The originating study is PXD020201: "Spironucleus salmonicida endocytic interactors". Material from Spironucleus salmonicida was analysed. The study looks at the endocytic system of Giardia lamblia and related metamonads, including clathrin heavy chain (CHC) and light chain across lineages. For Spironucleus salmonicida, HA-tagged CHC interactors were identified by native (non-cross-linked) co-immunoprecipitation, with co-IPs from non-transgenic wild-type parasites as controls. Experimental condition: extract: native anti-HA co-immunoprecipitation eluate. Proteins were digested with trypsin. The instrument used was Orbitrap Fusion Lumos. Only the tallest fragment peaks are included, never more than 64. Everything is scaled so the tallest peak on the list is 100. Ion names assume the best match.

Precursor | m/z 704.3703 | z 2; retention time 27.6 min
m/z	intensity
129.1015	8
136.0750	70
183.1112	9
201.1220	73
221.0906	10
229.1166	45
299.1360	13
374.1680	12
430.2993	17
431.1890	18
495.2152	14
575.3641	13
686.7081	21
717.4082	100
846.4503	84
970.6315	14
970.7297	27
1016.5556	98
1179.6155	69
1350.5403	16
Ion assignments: 430.2993 [y_4] | 717.4082 [y_7] | 846.4503 [y_8] | 1016.5556 [y_10] | 1179.6155 [y_11] | 229.1166 [b_2] | 129.1015 [y_1-H2O] | 374.1680 [b_3-H2O] | 431.1890 [b_4-H2O] | 201.1220 [a_2] | 221.0906 [internal YG] | 136.0750 [imm Y]
Suggested sequence: EVYGLEGTEGLIK
Certainty: high
Runners-up: nothing close
Elemental formula: C63H102N14O22
Monoisotopic mass: 1406.7293 Da
Error: -2.3 ppm
Bond coverage: 5 of 12
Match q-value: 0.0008
Protein's organism: Spironucleus salmonicida
Order not shown by the fragments: E1-V2, G4-L5, G7-E9, G10-K13